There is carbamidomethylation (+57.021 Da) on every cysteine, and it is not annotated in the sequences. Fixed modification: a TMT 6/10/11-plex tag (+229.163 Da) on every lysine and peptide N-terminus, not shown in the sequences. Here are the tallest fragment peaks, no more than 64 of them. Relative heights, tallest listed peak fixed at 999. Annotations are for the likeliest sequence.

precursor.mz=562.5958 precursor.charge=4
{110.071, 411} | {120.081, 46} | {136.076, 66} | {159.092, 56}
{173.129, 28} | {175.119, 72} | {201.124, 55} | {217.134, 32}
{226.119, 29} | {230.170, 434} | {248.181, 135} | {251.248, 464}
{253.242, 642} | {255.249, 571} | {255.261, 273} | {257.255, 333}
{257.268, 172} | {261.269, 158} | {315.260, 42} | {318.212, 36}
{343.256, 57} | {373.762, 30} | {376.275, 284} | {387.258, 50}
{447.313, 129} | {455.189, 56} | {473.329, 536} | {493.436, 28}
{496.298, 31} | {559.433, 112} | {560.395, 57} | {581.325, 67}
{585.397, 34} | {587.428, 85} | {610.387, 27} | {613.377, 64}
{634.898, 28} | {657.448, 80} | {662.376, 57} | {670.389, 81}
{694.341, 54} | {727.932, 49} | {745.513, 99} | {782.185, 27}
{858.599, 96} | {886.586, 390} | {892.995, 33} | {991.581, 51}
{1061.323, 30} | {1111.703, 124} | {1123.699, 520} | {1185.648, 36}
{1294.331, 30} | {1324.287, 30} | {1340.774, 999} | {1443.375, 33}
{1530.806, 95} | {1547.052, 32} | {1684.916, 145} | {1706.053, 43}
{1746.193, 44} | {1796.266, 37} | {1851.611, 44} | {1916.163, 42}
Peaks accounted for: y1 (376.275), y2 (473.329), y3 (610.387), b1 (587.428), b2²⁺ (387.258), b3 (886.586), b5 (1111.703), b6²⁺ (613.377), b7 (1340.774), b7-NH3²⁺ (662.376), a1 (559.433), a2 (745.513), a3 (858.599), internal PQND (455.189), imm H (110.071), imm W (159.092), tag ion (230.170)
Sequence: KWLPQNDLLAHPK
Confidence: near certain, 99%
Also possible: none
Mods: only the fixed ones | Calculated monoisotopic mass: 2246.3508 Da | Precursor error: +1.5 ppm | Bond coverage: 9 of 12 | Peptide ends: one end was not made by the enzyme | Order not shown by the fragments: P4-Q5, L8-A10

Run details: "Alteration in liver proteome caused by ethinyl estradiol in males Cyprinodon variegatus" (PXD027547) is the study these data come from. Sample organism: Cyprinodon variegatus. Proteins were digested with trypsin. The mass spectrometer used for acquisition was LTQ Orbitrap Elite.